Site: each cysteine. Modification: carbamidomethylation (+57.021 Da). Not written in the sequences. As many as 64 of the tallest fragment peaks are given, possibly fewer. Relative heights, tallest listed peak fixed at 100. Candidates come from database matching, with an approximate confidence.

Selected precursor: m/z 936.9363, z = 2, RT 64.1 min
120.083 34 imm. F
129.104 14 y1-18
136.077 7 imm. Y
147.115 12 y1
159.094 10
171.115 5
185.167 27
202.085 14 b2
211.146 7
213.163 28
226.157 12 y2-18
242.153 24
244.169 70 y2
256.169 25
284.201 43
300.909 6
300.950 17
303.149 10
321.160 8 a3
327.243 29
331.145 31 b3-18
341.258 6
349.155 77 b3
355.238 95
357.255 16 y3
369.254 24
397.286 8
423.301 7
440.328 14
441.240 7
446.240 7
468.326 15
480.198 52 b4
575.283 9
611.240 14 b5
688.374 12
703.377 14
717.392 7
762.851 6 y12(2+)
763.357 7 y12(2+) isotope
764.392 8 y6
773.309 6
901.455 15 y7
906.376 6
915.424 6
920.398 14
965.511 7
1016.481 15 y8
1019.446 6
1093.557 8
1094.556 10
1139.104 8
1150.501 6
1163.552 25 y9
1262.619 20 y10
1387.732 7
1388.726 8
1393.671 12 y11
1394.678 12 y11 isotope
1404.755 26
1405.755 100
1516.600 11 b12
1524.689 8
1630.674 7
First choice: [+43.0058]-GTFMMVFDHYEDLPK - 0.90
Modifications: carbamylation on the N-terminus
Chemical formula: C85H121N19O25S2
Calculated monoisotopic mass: 1871.8222 Da
Precursor error: +19.1 ppm
Matched intensity: 42%
Backbone bonds with an ion: 11 of 14
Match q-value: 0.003

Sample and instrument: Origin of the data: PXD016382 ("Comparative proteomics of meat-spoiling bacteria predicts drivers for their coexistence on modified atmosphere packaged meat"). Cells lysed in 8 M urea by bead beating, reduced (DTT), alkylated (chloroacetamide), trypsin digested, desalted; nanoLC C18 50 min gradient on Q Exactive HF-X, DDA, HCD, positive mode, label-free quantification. Sample conditions: material: bacterial cells; medium: meat simulation medium; time: exponential growth phase. The peptides come from proteins digested with trypsin. Spectra were acquired by HCD fragmentation; the instrument was Q Exactive HF-X.